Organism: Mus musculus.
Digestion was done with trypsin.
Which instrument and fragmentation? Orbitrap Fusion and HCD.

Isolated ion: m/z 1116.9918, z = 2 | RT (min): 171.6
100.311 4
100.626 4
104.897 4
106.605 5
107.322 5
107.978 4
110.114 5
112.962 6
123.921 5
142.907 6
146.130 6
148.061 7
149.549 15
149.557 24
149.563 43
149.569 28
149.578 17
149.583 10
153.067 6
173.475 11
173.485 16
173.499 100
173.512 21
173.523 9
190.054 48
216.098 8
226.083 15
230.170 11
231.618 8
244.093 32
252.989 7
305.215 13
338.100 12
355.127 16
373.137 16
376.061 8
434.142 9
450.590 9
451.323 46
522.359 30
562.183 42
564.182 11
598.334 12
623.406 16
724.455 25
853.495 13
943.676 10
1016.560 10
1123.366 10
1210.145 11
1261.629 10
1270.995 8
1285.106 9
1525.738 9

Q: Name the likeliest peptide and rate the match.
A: [Acetyl]-M[Oxidation]ENEFTYEDYETTAK[TMTpro] [99%]

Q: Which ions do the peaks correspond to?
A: y1 (451.323), y2 (522.359), y3 (623.406), y4 (724.455), y5 (853.495), y6 (1016.560), b1 (190.054), b4 (562.183), internal ENE-H2O (355.127), internal ENE (373.137), cleaved tag (305.215)

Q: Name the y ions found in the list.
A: y1, y2, y3, y4, y5 and y6.

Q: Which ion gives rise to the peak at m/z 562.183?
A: The peak at m/z 562.183 comes from b4, that is, the first 4 residues (MENE), charge 1+.